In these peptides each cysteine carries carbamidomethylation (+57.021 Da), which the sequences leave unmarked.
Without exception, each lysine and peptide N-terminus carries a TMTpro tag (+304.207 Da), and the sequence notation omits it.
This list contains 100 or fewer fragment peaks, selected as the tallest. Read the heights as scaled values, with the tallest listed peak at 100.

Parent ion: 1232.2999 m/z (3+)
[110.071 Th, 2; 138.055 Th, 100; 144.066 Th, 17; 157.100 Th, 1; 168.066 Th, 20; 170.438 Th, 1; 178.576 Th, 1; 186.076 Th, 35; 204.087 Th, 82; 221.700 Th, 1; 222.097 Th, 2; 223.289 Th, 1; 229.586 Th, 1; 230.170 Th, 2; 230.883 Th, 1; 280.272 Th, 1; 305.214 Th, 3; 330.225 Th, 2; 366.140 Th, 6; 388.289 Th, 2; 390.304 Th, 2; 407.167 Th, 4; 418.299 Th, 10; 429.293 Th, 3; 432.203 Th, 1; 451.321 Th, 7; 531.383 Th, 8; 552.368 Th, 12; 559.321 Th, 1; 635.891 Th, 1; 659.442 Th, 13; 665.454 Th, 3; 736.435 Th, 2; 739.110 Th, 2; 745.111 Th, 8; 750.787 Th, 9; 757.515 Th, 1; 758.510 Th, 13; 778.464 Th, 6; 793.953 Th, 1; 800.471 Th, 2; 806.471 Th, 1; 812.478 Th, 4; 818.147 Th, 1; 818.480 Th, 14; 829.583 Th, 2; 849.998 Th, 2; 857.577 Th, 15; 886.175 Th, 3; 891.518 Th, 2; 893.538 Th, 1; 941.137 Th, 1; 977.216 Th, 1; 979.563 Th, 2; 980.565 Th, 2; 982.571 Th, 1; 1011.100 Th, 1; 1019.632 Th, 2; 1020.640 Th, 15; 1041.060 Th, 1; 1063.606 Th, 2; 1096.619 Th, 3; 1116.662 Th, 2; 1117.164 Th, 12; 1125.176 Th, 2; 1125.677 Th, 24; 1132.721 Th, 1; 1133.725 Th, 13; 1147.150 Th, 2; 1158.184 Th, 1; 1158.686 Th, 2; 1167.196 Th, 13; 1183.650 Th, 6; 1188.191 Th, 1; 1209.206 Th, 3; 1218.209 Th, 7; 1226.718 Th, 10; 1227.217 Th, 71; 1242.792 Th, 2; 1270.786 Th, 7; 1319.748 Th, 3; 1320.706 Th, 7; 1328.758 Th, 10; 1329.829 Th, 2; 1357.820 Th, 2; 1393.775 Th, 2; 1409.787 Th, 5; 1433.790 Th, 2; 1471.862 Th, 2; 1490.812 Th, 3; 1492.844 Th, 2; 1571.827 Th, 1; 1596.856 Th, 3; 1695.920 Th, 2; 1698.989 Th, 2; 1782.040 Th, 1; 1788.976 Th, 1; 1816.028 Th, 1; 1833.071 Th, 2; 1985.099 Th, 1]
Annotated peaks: [(451.321, "y1"), (552.368, "y2"), (665.454, "y3"), (893.538, "y5"), (980.565, "y6"), (559.321, "y7^2+"), (1393.775, "y9"), (1492.844, "y10"), (1833.071, "y13"), (418.299, "b1"), (531.383, "b2"), (659.442, "b3"), (758.510, "b4"), (857.577, "b5"), (1020.640, "b6"), (1133.725, "b7"), (1270.786, "b8"), (635.891, "b8^2+"), (1357.820, "b9"), (1471.862, "b10"), (736.435, "b10^2+"), (1698.989, "b12"), (849.998, "b12^2+"), (1816.028, "y13-NH3"), (1782.040, "b13-H2O"), (891.518, "b13-H2O^2+"), (390.304, "a1"), (829.583, "a5"), (1242.792, "a8"), (1329.829, "a9"), (138.055, "ox HexNAc fragment"), (144.066, "ox HexNAc fragment"), (168.066, "ox HexNAc-2H2O"), (186.076, "ox HexNAc-H2O"), (204.087, "ox HexNAc"), (366.140, "ox HexHexNAc"), (750.787, "Y0^3+"), (818.480, "Y1^3+"), (886.175, "Y2^3+"), (1125.677, "Y0^2+"), (1227.217, "Y1^2+"), (1328.758, "Y2^2+"), (1409.787, "Y3^2+"), (1490.812, "Y4^2+"), (1571.827, "Y5^2+"), (110.071, "immonium H"), (305.214, "whole tag")]
Best hit: LLQVVYLHSNNITK carrying about 1445 Da of N-glycan of unsettled composition
Conf.: fairly high
Observed mass: 3693.878 Da

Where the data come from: The sample comes from Homo sapiens. Recorded for this sample: material: aortic valve leaflet; extract: guanidine HCl extract, glycopeptide enriched (HILIC-Z); multiplexed groups: control valve, noncalcified and calcified regions of diseased valve, pooled reference. enzyme=trypsin. The measurements used Orbitrap Ascend as the mass spectrometer and HCD for fragmentation.